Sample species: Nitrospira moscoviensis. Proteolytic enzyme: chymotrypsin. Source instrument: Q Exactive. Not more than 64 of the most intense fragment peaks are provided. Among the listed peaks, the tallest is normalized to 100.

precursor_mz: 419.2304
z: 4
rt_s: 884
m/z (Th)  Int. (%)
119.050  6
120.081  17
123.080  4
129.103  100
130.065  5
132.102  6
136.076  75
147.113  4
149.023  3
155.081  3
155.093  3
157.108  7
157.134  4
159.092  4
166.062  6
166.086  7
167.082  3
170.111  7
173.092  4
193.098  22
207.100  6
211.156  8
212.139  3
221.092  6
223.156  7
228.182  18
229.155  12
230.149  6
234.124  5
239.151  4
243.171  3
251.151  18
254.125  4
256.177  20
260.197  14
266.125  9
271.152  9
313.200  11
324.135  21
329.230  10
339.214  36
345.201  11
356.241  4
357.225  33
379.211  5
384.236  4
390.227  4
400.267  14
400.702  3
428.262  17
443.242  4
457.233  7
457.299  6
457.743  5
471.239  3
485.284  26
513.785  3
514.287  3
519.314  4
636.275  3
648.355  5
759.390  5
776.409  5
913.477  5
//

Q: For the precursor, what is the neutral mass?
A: Multiplying (m/z − 1.00728) by 4 gives a neutral mass of 1672.892 Da.

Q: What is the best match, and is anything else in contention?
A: RVTAGYLHQETGTKL
Certainty: firm

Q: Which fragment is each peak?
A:
* 132.102 = y1 +L
* 260.197 = y2 +K
* 519.314 = y5 +TGT
* 776.409 = y7 +QE
* 913.477 = y8 +H
* 457.233 = y8++
* 759.390 = y14++
* 256.177 = b2 +RV
* 357.225 = b3 +T
* 428.262 = b4 +A
* 485.284 = b5 +G
* 648.355 = b6 +Y
* 513.785 = b9++ +LHQ
* 243.171 = y2-NH3
* 251.151 = y5-H2O++
* 239.151 = b2-NH3
* 339.214 = b3-H2O
* 170.111 = b3-H2O++
* 228.182 = a2
* 329.230 = a3
* 400.267 = a4
* 155.081 = int(TA-H2O)
* 173.092 = int(TA)
* 193.098 = int(GY-CO)
* 212.139 = int(TK-H2O)
* 221.092 = int(GY)
* 230.149 = int(TK)
* 266.125 = int(HQ)
* 379.211 = int(LHQ)
* 471.239 = int(GYLH)
* 136.076 = imm Y
* 514.287 = b9++ 13C

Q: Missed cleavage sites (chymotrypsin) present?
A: 2 missed, following Y6 and L7.